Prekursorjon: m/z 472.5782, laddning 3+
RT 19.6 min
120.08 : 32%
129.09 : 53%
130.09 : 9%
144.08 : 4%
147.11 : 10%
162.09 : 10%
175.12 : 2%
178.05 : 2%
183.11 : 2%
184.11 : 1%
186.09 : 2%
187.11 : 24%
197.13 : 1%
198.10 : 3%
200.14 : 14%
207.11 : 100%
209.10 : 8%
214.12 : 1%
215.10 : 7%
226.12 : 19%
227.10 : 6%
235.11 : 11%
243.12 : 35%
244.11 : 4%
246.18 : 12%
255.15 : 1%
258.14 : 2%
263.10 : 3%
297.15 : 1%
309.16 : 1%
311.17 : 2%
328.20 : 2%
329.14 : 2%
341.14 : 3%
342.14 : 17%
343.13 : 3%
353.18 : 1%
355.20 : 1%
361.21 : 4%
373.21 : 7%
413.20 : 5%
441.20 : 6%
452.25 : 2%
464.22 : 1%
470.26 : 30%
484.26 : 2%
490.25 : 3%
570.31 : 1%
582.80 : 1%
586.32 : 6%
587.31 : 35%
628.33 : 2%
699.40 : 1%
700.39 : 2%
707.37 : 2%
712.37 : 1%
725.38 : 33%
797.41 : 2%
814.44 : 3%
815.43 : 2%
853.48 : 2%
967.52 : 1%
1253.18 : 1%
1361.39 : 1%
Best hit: SFDVNKPGTPPEK
Assignment confidence: very high, 99%
Modifications: none; Molecular formula: C63H98N16O21; Theoretical neutral mass: 1414.7092 Da; Intensity explained: 51%; Bonds covered: 8 of 12; Source protein: Translation initiation factor 2 subunit gamma (eif2g, Q8U082); Taxon: Pyrococcus furiosus; Order taken from the database: S1-F2, D3-V4, G8-T9, P11-E12
Marked peaks: 120.08 F immonium, 130.09 y1-NH3, 147.11 y1, 187.11 y3 2+, 207.11 a2, 214.12 internal VN, 215.10 internal DV, 227.10 internal PE, 235.11 b2, 258.14 y2-H2O, 263.10 internal FD, 329.14 internal DVN, 353.18 internal PGTP, 355.20 y3-H2O, 373.21 y3, 452.25 y4-H2O, 470.26 y4, 484.26 y9 2+, 582.80 y11-NH3 2+, 628.33 y6, 707.37 y7-H2O, 725.38 y7, 853.48 y8, 967.52 y9

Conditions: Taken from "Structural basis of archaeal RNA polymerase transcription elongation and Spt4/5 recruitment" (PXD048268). The sample is from Pyrococcus furiosus. Digestion of the proteins employed trypsin. Instrument for these spectra: Q Exactive HF.